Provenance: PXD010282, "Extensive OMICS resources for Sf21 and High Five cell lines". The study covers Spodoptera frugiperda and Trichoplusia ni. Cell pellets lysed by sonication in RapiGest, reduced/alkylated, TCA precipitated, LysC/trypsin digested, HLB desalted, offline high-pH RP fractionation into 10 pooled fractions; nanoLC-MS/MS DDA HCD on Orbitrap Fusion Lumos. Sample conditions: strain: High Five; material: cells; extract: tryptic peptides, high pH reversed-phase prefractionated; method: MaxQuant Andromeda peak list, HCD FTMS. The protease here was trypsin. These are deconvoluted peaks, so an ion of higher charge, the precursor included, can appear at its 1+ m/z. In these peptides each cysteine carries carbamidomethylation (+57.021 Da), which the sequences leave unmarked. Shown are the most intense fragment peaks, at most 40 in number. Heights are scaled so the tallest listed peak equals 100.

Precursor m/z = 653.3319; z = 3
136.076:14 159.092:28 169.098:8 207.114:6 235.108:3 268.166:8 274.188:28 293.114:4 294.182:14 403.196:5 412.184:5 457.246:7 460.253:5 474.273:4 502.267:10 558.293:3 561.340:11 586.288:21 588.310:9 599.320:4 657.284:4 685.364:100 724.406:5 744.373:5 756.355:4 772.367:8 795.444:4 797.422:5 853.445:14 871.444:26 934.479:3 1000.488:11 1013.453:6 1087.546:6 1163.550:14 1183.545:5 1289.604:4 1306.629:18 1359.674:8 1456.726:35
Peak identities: 136.076 is imm. Y; 159.092 is imm. W; 169.098 is int(AP); 207.114 is a2; 235.108 is b2; 268.166 is int(PAV); 274.188 is y2; 293.114 is int(YE); 294.182 is int(VPP); 403.196 is b4; 412.184 is int(PQAD); 457.246 is int(PPVY); 460.253 is y4; 474.273 is a5; 502.267 is b5; 561.340 is int(PAVPPV); 586.288 is int(PPVYE); 588.310 is y5; 599.320 is b6; 685.364 is y6; 772.367 is int(PPVYEW); 795.444 is b8; 871.444 is y7; 1000.488 is y8; 1087.546 is b10; 1163.550 is y9; 1359.674 is y11; 1456.726 is y12
Potential peptides:
1) YAPAVPPVYEWPQADVR	0.99
PTMs: none | Molecular formula: C93H132N22O25 | Calculated mass: 1956.9734 Da | Mass error: +0.2 ppm | Explained intensity: 84% | Backbone bonds with an ion: 11 of 16 | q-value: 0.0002 | Taxon: Trichoplusia ni | Observed mass: 1956.974 Da